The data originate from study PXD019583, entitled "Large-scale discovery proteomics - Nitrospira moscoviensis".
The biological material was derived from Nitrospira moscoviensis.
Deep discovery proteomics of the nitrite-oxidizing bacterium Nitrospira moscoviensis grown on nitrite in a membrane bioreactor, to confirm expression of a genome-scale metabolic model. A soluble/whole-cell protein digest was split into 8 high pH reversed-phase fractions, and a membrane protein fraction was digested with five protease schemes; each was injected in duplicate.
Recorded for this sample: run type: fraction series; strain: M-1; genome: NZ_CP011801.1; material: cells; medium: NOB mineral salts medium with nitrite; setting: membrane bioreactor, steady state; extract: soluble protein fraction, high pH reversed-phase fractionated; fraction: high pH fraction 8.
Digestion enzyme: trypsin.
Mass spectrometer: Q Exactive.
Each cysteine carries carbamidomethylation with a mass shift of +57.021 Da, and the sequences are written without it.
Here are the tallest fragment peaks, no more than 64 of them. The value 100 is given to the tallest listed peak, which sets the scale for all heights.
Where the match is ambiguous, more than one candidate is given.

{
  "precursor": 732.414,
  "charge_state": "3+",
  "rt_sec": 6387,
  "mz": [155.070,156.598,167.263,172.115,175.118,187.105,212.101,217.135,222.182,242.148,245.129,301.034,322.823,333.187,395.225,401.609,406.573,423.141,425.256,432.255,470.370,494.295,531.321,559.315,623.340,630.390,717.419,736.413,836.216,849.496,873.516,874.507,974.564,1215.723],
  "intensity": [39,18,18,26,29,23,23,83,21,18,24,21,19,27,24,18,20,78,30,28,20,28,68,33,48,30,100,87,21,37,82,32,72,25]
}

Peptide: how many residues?
21 residues in total.

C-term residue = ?
Arginine [R].

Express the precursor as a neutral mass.
The neutral mass is 2194.220 Da, from (m/z − 1.00728) × 3.

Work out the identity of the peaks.
175.118 is y1 | 333.187 is y3 | 432.255 is y4 | 531.321 is y5 | 630.390 is y6 | 717.419 is y7 | 873.516 is y9 | 974.564 is y10 | 1215.723 is y12 | 245.129 is b2 | 217.135 is a2 | 187.105 is internal VS | 242.148 is internal LQ | 395.225 is internal IPPS | 494.295 is internal PPSIV | 623.340 is internal PPSIVE

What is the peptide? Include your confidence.
MIPPSIVELLQTGVSVVVGTR
Conf.: good